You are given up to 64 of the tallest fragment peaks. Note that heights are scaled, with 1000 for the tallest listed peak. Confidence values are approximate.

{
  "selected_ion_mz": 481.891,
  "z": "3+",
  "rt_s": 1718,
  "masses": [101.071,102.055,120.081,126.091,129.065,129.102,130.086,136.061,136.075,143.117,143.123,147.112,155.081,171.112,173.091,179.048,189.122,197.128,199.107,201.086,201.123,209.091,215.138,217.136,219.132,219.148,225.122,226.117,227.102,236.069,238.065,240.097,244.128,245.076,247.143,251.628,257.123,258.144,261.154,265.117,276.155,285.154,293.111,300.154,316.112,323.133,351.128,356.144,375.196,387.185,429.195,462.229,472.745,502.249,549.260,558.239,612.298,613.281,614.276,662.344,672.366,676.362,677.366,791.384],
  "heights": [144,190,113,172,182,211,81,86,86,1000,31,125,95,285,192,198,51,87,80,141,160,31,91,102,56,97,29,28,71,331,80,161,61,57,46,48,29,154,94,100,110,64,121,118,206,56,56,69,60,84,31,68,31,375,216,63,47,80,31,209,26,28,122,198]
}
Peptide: AEDLEQQQPEEK, probability 0.99
Matched intensity: 30% | Cleavages seen: 7 of 11 | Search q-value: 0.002 | From protein: Bm4962 (Bm4962, A0A0K0JGX1)
Fragment ions:
101.071 imm. Q
102.055 imm. E
129.102 y1-H2O
130.086 y1-NH3
147.112 y1
173.091 a2
201.086 b2
251.628 y4++
258.144 y2-H2O
276.155 y2
316.112 b3
356.144 internal PEE
387.185 y3-H2O
429.195 b4
502.249 y4
558.239 b5
612.298 y5-H2O
613.281 y5-NH3

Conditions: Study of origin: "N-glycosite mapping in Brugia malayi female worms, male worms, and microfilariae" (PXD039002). Source organism: Brugia malayi. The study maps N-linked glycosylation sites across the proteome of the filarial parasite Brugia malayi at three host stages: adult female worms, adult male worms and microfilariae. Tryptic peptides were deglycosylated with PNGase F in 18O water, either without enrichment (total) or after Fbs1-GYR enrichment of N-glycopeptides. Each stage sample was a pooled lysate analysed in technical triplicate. Sample conditions: material: whole worms; time: adult female; treatment: PNGase F deglycosylation in 18O water; extract: total tryptic peptides (no enrichment). Proteolysis: trypsin. How were the spectra acquired? On Q Exactive, using HCD.